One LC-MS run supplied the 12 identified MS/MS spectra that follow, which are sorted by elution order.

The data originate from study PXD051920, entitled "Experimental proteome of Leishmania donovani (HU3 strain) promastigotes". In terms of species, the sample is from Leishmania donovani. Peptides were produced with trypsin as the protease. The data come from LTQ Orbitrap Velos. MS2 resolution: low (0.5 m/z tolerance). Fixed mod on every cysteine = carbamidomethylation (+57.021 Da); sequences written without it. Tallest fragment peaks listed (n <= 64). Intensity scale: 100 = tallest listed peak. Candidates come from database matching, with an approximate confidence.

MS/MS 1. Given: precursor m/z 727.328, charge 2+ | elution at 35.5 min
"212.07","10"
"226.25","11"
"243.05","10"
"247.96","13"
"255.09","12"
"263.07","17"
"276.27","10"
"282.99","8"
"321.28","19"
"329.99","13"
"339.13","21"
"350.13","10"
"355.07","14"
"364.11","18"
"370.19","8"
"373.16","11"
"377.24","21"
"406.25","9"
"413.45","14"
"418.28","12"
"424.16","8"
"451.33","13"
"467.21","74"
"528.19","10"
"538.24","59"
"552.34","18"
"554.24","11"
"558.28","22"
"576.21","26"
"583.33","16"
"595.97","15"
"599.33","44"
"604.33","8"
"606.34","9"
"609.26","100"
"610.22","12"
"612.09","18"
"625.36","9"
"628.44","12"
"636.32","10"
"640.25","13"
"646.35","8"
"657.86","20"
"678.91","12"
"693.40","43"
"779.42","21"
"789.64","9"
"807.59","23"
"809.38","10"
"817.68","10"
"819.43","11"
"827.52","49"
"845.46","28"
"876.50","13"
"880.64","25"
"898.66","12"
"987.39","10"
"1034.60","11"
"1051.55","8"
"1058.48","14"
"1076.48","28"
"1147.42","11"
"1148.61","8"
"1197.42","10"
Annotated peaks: y3 +CCK 467.21, y4 +A 538.24, y5 +A 609.26, y7 +AV 779.42, b9 845.46, b11 +AA 987.39, b12 +C 1147.42, b9-H2O 827.52, y5 13C 610.22, b12 13C 1148.61
Sequences that fit:
  AVDNSSTAVAACCK 99%
Mods: only the fixed ones
Chemical formula: C56H96N18O23S2
Calculated mass: 1452.6337 Da
Bonds covered: 5 of 13

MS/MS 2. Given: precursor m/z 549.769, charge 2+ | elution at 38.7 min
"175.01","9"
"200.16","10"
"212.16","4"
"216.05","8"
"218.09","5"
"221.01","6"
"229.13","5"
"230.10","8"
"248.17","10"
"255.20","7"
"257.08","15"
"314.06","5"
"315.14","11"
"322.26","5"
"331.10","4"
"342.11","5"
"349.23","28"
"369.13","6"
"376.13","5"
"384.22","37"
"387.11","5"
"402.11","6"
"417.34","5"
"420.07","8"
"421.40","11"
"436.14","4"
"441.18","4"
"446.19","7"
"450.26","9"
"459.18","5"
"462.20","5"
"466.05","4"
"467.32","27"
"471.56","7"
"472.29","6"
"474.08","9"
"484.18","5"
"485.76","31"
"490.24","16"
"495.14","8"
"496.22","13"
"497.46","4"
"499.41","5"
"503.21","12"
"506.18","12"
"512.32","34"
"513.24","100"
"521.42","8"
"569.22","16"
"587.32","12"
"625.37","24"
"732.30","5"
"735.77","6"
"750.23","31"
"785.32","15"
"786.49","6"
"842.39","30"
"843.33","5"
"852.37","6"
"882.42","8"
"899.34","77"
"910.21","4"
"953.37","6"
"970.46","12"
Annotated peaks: y2 +TK 248.17, y3 +T 349.23, y4 +Y 512.32, y5 +I 625.37, y6 +C 785.32, y7 +G 842.39, y8 +G 899.34, y8 2+ 450.26, y9 +A 970.46, y9 2+ 485.76, y10 2+ +A 521.42, b3 +GAA 200.16, b4 +G 257.08, b5 +G 314.06, b6 +C 474.08, b7 +I 587.32, b8 +Y 750.23, y2-H2O 230.10, y3-H2O 331.10, y6-H2O 2+ 384.22, y8-NH3 882.42, y9-NH3 953.37, b7-H2O 569.22, b8-H2O 732.30, a4 229.13, a6 446.19, y6 13C 786.49, y7 13C 843.33
Sequences that fit:
  GAAGGCIYTTK 99%
Mods: only the fixed ones
Chemical formula: C46H75N13O16S
Calculated mass: 1097.5175 Da
Bonds covered: 9 of 10

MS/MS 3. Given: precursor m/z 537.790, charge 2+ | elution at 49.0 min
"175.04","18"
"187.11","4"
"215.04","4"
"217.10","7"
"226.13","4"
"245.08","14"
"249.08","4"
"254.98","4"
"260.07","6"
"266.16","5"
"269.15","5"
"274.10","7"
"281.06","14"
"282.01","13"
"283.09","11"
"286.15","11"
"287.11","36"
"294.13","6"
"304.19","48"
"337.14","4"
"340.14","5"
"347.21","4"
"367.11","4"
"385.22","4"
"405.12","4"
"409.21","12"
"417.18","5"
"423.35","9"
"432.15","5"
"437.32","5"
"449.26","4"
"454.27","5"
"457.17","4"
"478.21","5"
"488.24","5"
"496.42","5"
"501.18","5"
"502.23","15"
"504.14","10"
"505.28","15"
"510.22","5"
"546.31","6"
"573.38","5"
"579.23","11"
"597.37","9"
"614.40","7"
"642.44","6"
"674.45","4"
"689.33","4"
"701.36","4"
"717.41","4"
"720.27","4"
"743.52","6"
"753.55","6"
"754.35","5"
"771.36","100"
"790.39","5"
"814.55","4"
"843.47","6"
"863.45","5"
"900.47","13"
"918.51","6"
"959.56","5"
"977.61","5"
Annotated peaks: y1 +R 175.04, y4 +LEE 546.31, y5 +Q 674.45, y6 +P 771.36, b5 642.44, b7 +EE 900.47, b2-NH3 287.11, a5 614.40, b2-H2O or y2-H2O 286.15, y2 or b2 304.19
Sequences that fit:
  FRPQLEER 98%
Mods: none
Chemical formula: C47H75N15O14
Calculated mass: 1073.5618 Da
Bonds covered: 5 of 7

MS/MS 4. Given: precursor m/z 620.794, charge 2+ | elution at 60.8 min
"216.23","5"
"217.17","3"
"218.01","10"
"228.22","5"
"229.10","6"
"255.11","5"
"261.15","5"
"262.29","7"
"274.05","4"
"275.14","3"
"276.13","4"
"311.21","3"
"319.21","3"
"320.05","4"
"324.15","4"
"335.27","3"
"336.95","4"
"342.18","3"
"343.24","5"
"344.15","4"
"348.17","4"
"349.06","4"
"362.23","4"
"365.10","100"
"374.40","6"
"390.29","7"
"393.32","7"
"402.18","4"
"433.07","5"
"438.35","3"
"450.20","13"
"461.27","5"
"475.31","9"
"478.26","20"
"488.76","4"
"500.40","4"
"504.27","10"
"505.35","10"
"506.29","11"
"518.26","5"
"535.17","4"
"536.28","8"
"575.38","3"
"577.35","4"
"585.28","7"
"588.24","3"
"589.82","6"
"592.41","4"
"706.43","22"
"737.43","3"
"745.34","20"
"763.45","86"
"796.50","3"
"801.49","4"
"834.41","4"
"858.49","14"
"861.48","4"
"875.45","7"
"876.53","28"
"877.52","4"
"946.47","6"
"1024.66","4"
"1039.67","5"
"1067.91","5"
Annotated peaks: y2 +SR 262.29, y3 +Q 390.29, y4 +N 504.27, y6 +TT 706.43, y7 +G 763.45, y8 +L 876.53, b2 +CG 218.01, b3 +F 365.10, b4 +L 478.26, b7 +GTT 737.43, y7-H2O 745.34, y8-H2O 858.49, b8-NH3 834.41, a4 450.20, y8 13C 877.52
Sequences that fit:
  CGFLGTTNQSR 99%
Mods: only the fixed ones
Chemical formula: C50H81N17O18S
Calculated mass: 1239.5666 Da
Bonds covered: 7 of 10

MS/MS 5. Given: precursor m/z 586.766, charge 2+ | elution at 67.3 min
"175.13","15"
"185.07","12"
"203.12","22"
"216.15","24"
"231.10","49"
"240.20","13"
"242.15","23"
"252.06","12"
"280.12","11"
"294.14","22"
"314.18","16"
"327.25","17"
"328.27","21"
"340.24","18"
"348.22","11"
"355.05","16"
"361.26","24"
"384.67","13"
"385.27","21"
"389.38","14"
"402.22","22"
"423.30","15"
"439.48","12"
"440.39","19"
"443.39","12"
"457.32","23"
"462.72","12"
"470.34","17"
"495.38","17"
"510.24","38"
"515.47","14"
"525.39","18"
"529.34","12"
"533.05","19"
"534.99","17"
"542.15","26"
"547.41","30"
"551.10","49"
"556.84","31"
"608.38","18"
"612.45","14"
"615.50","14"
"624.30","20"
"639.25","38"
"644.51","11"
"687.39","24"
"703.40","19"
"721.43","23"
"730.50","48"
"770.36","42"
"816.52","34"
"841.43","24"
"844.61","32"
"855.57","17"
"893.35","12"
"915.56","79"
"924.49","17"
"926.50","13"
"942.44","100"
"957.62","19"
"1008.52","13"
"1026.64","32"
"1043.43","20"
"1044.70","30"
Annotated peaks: y2 +FK 294.14, y3 +E 423.30, y4 +S 510.24, y5 +E 639.25, y6 +M 770.36, y7 +A 841.43, y8 +T 942.44, b2 +TE 231.10, b3-H2O 314.18, b4-H2O 385.27, a2 203.12
Sequences that fit:
  TETAMESEFK 99%
Mods: none
Chemical formula: C49H77N11O20S
Calculated mass: 1171.5067 Da
Bonds covered: 7 of 9

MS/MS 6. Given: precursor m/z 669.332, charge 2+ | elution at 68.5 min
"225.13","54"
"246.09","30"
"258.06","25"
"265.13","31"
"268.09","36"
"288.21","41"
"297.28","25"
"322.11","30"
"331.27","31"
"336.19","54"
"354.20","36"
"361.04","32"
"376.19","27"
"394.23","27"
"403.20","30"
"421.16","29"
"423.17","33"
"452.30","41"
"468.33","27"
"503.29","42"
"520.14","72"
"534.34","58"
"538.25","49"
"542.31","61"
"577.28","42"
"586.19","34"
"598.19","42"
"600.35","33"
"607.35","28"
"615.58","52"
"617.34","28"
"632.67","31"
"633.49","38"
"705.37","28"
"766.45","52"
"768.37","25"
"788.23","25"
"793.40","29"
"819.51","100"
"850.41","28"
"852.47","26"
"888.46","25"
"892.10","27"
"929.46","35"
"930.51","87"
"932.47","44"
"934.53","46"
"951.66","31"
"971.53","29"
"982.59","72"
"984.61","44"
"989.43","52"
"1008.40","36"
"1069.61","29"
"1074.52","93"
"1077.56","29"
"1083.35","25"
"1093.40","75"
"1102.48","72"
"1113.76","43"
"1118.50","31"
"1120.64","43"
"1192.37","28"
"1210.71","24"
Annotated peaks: y3 +LAK 331.27, y7 766.45, y9 +AF 984.61, y10 +E 1113.76, b2 +HS 225.13, b3 +E 354.20, b10 1120.64, b3-H2O 336.19
Sequences that fit:
  HSEAFNSYALAK 99%
Mods: none
Chemical formula: C60H88N16O19
Calculated mass: 1336.6412 Da
Bonds covered: 5 of 11

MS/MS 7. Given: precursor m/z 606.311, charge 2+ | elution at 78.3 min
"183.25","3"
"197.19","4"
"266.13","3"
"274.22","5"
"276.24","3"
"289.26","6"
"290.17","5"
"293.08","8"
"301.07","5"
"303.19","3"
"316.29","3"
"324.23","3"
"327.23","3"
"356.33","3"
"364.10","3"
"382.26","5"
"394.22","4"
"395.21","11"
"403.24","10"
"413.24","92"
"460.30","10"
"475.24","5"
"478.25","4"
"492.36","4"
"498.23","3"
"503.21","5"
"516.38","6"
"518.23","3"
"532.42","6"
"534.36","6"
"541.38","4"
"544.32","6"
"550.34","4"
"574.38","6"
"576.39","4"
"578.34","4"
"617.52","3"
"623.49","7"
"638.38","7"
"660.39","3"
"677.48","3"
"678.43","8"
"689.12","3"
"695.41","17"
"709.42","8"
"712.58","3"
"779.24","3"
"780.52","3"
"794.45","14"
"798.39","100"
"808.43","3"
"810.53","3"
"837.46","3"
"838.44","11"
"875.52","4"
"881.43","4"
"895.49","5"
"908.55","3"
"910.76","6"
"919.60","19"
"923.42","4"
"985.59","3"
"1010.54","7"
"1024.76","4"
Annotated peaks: y6 638.38, y9 +PIA 919.60, y9 2+ 460.30, b2 +YE 293.08, b4 +PI 503.21, b5 +A 574.38, b7 +YA 808.43, a8 837.46
Sequences that fit:
  YEPIAYAGTAR 85%
  ISSEVYEEVR as its M+1 isotope 10%
More than one sequence is compatible with the scan.
Mods: none
Chemical formula: C55H82N14O17
Calculated mass: 1210.5982 Da
Bonds covered: 4 of 10

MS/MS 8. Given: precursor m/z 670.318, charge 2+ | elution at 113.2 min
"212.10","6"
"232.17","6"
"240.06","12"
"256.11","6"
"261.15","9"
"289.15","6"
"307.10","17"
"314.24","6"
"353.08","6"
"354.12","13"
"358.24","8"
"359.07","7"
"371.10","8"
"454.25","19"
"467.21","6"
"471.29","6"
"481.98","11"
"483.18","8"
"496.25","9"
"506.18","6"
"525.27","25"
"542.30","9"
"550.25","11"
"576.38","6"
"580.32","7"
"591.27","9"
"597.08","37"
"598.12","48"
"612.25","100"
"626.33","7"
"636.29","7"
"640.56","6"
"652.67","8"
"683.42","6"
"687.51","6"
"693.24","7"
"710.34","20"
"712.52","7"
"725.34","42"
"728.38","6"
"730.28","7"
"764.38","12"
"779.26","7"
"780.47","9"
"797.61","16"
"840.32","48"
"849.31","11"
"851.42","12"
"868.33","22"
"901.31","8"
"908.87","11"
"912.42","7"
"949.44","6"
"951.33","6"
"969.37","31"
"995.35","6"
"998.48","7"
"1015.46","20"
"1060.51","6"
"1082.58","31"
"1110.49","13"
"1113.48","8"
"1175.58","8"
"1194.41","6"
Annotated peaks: y2 +CK 307.10, y3 +F 454.25, y4 +A 525.27, y5 +S 612.25, y6 +I 725.34, y7 +D 840.32, y8 +E 969.37, y9 +L 1082.58, b3 +QEL 371.10, b6 +EDI 728.38, y2-H2O 289.15, y8-H2O 951.33, b2-H2O 240.06, b3-H2O 353.08, b3-NH3 354.12, b5-NH3 598.12, b6-H2O 710.34, b8-H2O 868.33, b9-H2O 1015.46, b10-H2O 1175.58
Sequences that fit:
  QELEDISAFCK 99%
Mods: only the fixed ones
Chemical formula: C57H90N14O21S
Calculated mass: 1338.6126 Da
Bonds covered: 8 of 10

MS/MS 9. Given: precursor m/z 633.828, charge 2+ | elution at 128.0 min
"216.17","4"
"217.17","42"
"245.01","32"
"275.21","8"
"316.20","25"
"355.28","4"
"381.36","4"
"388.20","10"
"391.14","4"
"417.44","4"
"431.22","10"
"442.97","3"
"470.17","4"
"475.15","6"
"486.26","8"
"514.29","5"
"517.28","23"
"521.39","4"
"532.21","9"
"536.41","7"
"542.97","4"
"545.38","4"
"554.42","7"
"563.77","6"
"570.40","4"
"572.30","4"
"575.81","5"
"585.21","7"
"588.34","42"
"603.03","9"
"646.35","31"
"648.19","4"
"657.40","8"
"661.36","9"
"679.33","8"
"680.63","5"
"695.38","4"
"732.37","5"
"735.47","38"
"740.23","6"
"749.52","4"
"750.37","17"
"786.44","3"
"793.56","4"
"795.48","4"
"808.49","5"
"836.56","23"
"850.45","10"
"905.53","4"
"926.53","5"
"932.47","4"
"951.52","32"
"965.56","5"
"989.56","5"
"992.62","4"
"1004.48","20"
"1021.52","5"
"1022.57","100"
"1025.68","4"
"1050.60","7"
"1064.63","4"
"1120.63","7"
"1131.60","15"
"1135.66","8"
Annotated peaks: y2 +QK 275.21, y3 +L 388.20, y4 +E 517.28, y5 +A 588.34, y6 +F 735.47, y7 +T 836.56, y8 +D 951.52, y9 +A 1022.57, y10 +L 1135.66, b2 +ML 245.01, b3 +A 316.20, b4 +D 431.22, b5 +T 532.21, b6 +F 679.33, b7 +A 750.37, b9 +EL 992.62, b10 +Q 1120.63, y5-H2O 570.40, y9-H2O 1004.48, b5-H2O 514.29, b6-H2O 661.36, b7-H2O 732.37, a2 217.17
Sequences that fit:
  MLADTFAELQK 99%
Mods: none
Chemical formula: C56H91N13O18S
Calculated mass: 1265.6326 Da
Bonds covered: 10 of 10

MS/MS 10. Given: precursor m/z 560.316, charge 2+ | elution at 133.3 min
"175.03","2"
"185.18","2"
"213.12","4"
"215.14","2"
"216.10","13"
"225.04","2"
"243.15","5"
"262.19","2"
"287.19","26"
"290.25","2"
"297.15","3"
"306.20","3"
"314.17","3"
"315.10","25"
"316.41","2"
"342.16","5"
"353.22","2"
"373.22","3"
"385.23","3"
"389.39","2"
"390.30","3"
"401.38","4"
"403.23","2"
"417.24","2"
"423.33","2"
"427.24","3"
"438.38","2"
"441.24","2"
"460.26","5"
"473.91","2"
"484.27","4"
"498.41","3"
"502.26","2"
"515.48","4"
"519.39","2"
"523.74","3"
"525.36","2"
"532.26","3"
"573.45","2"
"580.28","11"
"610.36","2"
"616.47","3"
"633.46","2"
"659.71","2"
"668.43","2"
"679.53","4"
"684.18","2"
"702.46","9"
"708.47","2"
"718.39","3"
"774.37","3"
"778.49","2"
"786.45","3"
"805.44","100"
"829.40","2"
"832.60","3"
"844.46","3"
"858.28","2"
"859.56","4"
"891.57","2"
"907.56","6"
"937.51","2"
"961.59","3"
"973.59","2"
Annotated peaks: y6 805.44, y8 +GV 961.59, b3 +TGG 216.10, b4 +V 315.10, b9 973.59, y2-NH3 243.15, y3-NH3 342.16, b4-H2O 297.15, a4 287.19
Sequences that fit:
  TGGVPYWVIK 95%
Mods: none
Chemical formula: C55H82N12O13
Calculated mass: 1118.6124 Da
Bonds covered: 4 of 9

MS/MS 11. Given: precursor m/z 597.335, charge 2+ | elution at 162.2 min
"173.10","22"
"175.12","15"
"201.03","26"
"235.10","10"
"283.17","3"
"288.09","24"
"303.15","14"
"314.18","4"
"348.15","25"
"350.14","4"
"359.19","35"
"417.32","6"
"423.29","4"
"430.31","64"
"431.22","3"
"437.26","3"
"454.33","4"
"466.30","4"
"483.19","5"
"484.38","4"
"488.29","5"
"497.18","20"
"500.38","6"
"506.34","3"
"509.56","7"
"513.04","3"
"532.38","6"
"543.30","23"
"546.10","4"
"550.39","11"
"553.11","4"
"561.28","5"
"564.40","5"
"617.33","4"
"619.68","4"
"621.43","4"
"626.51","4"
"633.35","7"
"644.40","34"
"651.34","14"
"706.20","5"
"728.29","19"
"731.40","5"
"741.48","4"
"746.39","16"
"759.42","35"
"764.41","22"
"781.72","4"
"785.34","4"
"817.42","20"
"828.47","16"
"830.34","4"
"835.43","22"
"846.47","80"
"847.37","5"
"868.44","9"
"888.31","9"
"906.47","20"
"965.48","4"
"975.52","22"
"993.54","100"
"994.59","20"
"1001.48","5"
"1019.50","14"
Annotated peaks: y1 +R 175.12, y2 +I 288.09, y3 +A 359.19, y4 +A 430.31, y5 +L 543.30, y6 +T 644.40, y7 +D 759.42, y8 +S 846.47, y9 +F 993.54, y9 2+ 497.18, b2 +SL 201.03, b3 +F 348.15, b5 +SD 550.39, b6 +T 651.34, b7 +L 764.41, b8 +A 835.43, b9 +A 906.47, b10 +I 1019.50, y7-H2O 741.48, y8-H2O 828.47, y9-H2O 975.52, b4-H2O 417.32, b5-H2O 532.38, b6-H2O 633.35, b7-H2O 746.39, b8-H2O 817.42, b10-H2O 1001.48, a2 173.10, y4 13C 431.22, y8 13C 847.37, y9 13C 994.59
Sequences that fit:
  SLFSDTLAAIR 99%
Mods: none
Chemical formula: C53H88N14O17
Calculated mass: 1192.6452 Da
Bonds covered: 9 of 10

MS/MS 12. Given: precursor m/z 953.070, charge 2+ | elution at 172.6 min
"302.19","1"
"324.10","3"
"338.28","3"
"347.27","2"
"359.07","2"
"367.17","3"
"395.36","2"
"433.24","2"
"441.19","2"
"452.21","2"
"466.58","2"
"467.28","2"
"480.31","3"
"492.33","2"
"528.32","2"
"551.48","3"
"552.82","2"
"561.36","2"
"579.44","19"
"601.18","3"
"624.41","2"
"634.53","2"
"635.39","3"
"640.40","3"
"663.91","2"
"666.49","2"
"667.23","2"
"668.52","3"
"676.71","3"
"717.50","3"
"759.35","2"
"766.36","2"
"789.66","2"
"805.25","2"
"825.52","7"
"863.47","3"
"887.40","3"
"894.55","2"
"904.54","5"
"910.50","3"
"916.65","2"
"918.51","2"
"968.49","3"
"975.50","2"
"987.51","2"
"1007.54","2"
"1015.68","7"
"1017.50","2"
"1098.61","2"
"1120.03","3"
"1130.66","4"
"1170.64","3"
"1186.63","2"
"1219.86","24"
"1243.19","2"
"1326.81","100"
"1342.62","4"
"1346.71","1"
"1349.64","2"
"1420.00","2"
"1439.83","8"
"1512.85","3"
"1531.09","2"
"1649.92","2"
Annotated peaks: y7 717.50, y10 +NIA 1015.68, y11 +D 1130.66, y13 +PV 1326.81, y14 +I 1439.83, y16 2+ +PL 825.52, b6 579.44, b12-H2O 1170.64, b16-H2O 1512.85, a6 551.48
Sequences that fit:
  GVVPLIPVDNIATGALSIR 99%
Mods: none
Chemical formula: C86H149N23O25
Calculated mass: 1904.1095 Da
Bonds covered: 6 of 18